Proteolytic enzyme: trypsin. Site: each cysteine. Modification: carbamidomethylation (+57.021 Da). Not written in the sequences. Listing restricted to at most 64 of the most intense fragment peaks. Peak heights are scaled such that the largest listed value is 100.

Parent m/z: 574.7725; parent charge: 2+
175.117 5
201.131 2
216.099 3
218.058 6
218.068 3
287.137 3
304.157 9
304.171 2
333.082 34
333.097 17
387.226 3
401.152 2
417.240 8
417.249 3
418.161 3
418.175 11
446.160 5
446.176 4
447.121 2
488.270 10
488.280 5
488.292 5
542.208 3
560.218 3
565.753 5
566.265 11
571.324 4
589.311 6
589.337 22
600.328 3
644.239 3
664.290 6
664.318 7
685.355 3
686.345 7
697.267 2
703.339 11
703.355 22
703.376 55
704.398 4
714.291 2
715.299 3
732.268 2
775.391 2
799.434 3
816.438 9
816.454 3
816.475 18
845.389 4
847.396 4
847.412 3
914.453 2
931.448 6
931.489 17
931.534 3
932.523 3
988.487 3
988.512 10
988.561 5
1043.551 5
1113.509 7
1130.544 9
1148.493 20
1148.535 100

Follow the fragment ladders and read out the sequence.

Since the precursor at m/z 574.7725 has charge 2+, its neutral mass is 1147.530 Da.

y ladder from the C-terminus, baseline water + proton = 19.018:
y1 175.117: +156.099 = R
y2 304.157: +129.040 = E
y3 417.249: +113.092 = L/I
y4 488.280: +71.031 = A
y5 589.337: +101.057 = T
y6 703.376: +114.039 = N
y7 816.454: +113.078 = L/I
y8 931.489: +115.035 = D
y9 988.512: +57.023 = G
Last y ion to MH+: 160.03 = C(+57.02)

The b series goes from the N-terminus, and its starting value is a proton (1.007):
b2 218.058: +217.051 = a gap that fits C(+57.02) + G (order open)
b3 333.082: +115.024 = D
b4 446.176: +113.094 = L/I
b5 560.218: +114.042 = N
b ion 845.389: +285.171 = a stretch that the mass alone does not identify
Spacing between the final b ion and MH+ minus water: 285.14 = a gap that fits E + R, or V + W (order open)

The peptide in the match is CGDINTAIER, at 1147.529 Da by calculation. Note that the steps do not separate L from I.

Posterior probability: 99%
Ions assigned: 175.117 [y1], 218.058 [b2], 287.137 [y2-NH3], 304.157 [y2], 333.082 [b3], 417.249 [y3], 418.175 [a4], 446.176 [b4], 488.280 [y4], 542.208 [b5-H2O], 560.218 [b5], 566.265 [prec-NH3^2+], 571.324 [y5-H2O], 589.337 [y5], 644.239 [b6-NH3], 685.355 [y6-H2O], 686.345 [y6-NH3], 703.376 [y6], 714.291 [b7-H2O], 799.434 [y7-NH3], 816.454 [y7], 845.389 [b8], 914.453 [y8-NH3], 931.489 [y8], 988.512 [y9], 1148.535 [prec]